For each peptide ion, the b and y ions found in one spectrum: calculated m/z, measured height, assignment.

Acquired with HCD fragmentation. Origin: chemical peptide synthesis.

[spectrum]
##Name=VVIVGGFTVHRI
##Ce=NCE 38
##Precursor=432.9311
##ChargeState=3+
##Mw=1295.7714
886.489(100)(y8)  425.262(50)(y3)  199.144(49)(b2)  625.378(48)(y5)  524.330(34)(y4)
985.558(24)(y9)  288.203(18)(y2)  443.748(16)(y8^2+)  829.468(15)(y7)  313.193(9)(y5^2+)
772.446(8)(y6)  525.340(7)(b6)  415.238(6)(y7^2+)  213.135(5)(y3^2+)  386.727(5)(y6^2+)
312.228(5)(b3)  493.283(5)(y9^2+)  262.669(3)(y4^2+)  132.102(1)(y1)  411.297(1)(b4)

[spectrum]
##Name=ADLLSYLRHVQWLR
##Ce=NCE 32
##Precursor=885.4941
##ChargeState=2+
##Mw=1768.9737
792.462(100)(y12^2+)  175.119(15)(y1)  838.468(12)(y6)  300.155(8)(b3)  648.857(6)(b11^2+)
1296.706(5)(b11)  1595.869(4)(b13)  932.520(4)(b8)  602.341(4)(y4)  741.896(3)(b12^2+)
701.409(3)(y5)  1168.647(3)(b10)  474.282(2)(y3)  735.920(2)(y11^2+)  679.378(2)(y10^2+)
798.438(2)(b13^2+)  500.271(2)(b5)  288.203(2)(y2)  535.293(2)(b9^2+)  1482.785(2)(b12)
413.239(1)(b4)  584.827(1)(b10^2+)  554.330(1)(y8^2+)  635.862(1)(y9^2+)  776.419(1)(b7)

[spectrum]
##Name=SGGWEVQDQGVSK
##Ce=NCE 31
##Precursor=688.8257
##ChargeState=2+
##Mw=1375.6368
860.447(100)(y8)  989.490(86)(y9)  761.379(68)(y7)  517.204(43)(b5)  234.145(43)(y2)
633.320(42)(y6)  388.162(34)(b4)  1175.569(31)(y10)  390.235(28)(y4)  518.293(26)(y5)
588.288(17)(y10^2+)  147.113(16)(y1)  202.082(14)(b3)  616.273(12)(b6)  145.061(10)(b2)
645.310(6)(y12^2+)  333.213(5)(y3)

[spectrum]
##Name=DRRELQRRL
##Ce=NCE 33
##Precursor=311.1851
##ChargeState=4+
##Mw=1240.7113
286.685(100)(y4^2+)  343.227(78)(y5^2+)  279.143(74)(b4^2+)  407.748(51)(y6^2+)  214.622(38)(b3^2+)
288.203(33)(y2)  324.202(33)(y7^3+)  399.714(28)(b6^2+)  335.685(25)(b5^2+)  477.765(22)(b7^2+)
272.135(18)(b2)  222.656(8)(y3^2+)  132.102(8)(y1)  272.168(7)(y6^3+)  229.154(3)(y5^3+)

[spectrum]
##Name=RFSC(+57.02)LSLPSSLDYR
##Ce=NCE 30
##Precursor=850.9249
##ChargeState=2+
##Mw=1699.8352
338.182(100)(y2)  1363.667(68)(b12)  864.440(13)(b7)  175.119(9)(y1)  837.410(7)(y7)
1544.741(4)(y13)  1037.526(3)(y9)  1526.731(3)(b13)  1248.641(3)(b11)  751.356(3)(b6)
664.324(2)(b5)  1397.673(2)(y12)  950.494(2)(y8)  1135.556(2)(b10)  1150.610(2)(y10)
1048.524(2)(b9)  453.209(1)(y3)  391.209(1)(b3)  551.240(1)(b4)  1310.641(1)(y11)
304.177(1)(b2)  682.337(1)(b12^2+)  961.492(1)(b8)

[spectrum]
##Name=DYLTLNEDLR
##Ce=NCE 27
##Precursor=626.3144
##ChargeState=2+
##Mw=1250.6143
860.447(100)(y7)  279.098(72)(b2)  759.400(49)(y6)  646.315(45)(y5)  973.531(35)(y8)
288.203(22)(y2)  392.182(17)(b3)  493.229(13)(b4)  487.269(9)(y8^2+)  532.273(7)(y4)
403.230(5)(y3)  175.119(4)(y1)  430.727(2)(y7^2+)  380.203(2)(y6^2+)  606.313(1)(b5)
568.801(1)(y9^2+)  849.399(1)(b7)  720.356(1)(b6)  964.426(1)(b8)

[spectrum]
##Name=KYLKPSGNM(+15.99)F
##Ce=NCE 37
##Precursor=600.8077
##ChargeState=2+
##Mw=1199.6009
668.271(100)(y6)  405.250(50)(b3)  533.345(32)(b4)  313.122(29)(y2)  888.494(25)(b8)
292.166(23)(b2)  796.366(22)(y7)  909.450(20)(y8)  166.086(16)(y1)  1072.513(14)(y9)
444.751(6)(b8^2+)  774.451(6)(b7)  571.218(5)(y5)  427.165(5)(y3)  630.397(3)(b5)
484.186(3)(y4)  518.268(3)(b9^2+)  717.429(3)(b6)